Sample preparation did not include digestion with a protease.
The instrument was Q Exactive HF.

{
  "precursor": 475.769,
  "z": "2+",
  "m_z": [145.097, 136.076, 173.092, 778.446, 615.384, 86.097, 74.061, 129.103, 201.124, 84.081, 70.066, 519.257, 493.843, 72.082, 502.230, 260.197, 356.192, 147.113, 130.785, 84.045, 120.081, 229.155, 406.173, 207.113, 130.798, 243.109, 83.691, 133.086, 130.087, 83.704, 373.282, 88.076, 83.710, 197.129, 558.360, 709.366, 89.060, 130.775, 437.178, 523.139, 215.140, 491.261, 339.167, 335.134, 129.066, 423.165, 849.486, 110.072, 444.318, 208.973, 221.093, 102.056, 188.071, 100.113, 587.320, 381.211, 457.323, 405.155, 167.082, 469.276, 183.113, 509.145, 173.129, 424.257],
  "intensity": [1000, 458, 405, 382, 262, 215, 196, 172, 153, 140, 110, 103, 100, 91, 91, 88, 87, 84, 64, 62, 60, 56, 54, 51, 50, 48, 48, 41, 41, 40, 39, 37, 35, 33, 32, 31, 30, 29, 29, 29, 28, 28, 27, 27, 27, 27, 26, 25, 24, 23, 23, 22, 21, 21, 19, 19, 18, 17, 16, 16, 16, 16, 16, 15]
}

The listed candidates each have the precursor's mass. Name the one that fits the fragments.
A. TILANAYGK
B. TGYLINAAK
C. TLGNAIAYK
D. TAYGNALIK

Option: D; peptide: TAYGNALIK.

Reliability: almost certain
Fragment matches: a1+ (74.06) | Imm-K-NH3 (84.08) | Imm-L/I (86.10) | y1-H2O+ (129.10) | y1-NH3+ (130.09) | Imm-Y (136.08) | a2+ (145.10) | y1+ (147.11) | b2+ (173.09) | internal YG (221.09) | internal GNA (243.11) | y2+ (260.20) | internal YGN (335.13) | internal GNAL (356.19) | y3+ (373.28) | y7-NH3++ (381.21) | internal AYGN (406.17) | y4+ (444.32) | y5+ (558.36) | y6+ (615.38) | y7+ (778.45) | y8+ (849.49)